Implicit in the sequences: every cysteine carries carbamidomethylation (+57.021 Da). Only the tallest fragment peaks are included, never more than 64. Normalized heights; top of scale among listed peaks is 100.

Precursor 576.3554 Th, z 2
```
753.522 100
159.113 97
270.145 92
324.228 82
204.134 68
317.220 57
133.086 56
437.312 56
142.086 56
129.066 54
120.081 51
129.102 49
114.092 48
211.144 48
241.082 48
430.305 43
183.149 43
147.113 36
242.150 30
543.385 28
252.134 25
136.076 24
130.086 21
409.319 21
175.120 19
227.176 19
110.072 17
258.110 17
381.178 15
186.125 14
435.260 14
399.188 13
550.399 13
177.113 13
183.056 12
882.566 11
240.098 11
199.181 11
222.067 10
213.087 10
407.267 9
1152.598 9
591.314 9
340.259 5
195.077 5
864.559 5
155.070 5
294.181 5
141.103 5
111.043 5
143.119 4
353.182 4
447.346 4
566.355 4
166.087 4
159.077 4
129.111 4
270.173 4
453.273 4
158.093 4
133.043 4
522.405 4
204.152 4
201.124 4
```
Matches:
#1 [+27.9949]-LQEPILLLGK (strong, 85%)
#2 something else (very weak, 15%)
Mods: formylation on the N-terminus; Theoretical neutral mass: 1150.6962 Da; Error: +0.1 ppm; Share of listed intensity explained: 66%; Bond coverage: 8 of 9; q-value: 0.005; Measured neutral mass: 1150.696 Da; Stretches of unproven order: P4-I5
Fragment matches: 753.522 y7 | 270.145 b2 | 324.228 int PIL | 204.134 y2 | 317.220 y3 | 437.312 int PILL | 142.086 b1 | 129.102 y1-H2O | 114.092 a1 | 211.144 int PI | 430.305 y4 | 183.149 int PI-CO | 147.113 y1 | 242.150 a2 | 543.385 y5 | 252.134 b2-H2O | 130.086 y1-NH3 | 227.176 int IL | 258.110 int QE | 381.178 b3-H2O | 186.125 y2-H2O | 399.188 b3 | 550.399 int PILLL | 882.566 y8 | 240.098 int QE-H2O | 199.181 int IL-CO | 591.314 b5-H2O | 340.259 int ILL | 864.559 y8-H2O | 453.273 int EPIL

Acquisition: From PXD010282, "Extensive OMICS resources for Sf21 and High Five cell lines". The study's record names Spodoptera frugiperda and Trichoplusia ni. The sample: strain: Sf21; material: cells; extract: tryptic peptides, high pH reversed-phase prefractionated; method: MaxQuant Andromeda peak list, HCD FTMS. The digesting enzyme was trypsin. Fragment peaks have been charge-reduced to 1+ wherever their charge could be determined.